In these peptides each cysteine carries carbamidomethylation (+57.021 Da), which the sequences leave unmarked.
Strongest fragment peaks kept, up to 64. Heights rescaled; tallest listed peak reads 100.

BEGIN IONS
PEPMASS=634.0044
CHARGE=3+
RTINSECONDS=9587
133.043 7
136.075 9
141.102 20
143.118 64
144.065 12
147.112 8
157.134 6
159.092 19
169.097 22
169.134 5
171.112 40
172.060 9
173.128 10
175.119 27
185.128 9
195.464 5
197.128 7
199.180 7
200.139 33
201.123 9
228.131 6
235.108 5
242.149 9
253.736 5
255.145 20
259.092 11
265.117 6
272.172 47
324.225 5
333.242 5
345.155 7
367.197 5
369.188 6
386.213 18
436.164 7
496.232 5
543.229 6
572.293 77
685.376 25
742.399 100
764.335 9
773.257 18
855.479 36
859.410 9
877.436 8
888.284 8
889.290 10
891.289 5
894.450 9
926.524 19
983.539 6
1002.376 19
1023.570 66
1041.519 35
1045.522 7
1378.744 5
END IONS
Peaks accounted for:
imm. C(cam): 133.043
int(PA-CO): 141.102
a2: 143.118
int(IA-CO): 157.134
imm. W: 159.092
int(PA): 169.097
b2: 171.112
y1: 175.119
int(IA): 185.128
int(SF): 235.108
b3: 242.149
y2-NH3: 255.145
y2: 272.172
y3-NH3: 369.188
y3: 386.213
int(FQC): 436.164
y4: 572.293
y5: 685.376
y6: 742.399
b7: 764.335
y7: 855.479
b8-H2O: 859.410
b8: 877.436
y8: 926.524
y9: 1023.570
b10: 1045.522
Peptide call: GIASFQCLPALGLWNPR
Estimated confidence: 99%
Other candidates: none close
Modified residues: only the fixed ones
Mass error: +4.7 ppm
Share of listed intensity explained: 70%
Bonds covered: 12 of 16
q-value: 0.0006
Species: Mus musculus
Precursor neutral mass: 1898.991 Da

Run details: Organism: Mus musculus. Sample conditions: material: whole brain lysate immunoprecipitate; treatment: anti-Gαo IP, GDP; dose: 100 µM nucleotide; extract: gel plug in-gel tryptic digest. Digestion: trypsin. MS2 spectra: HCD, acquired on Q Exactive Plus.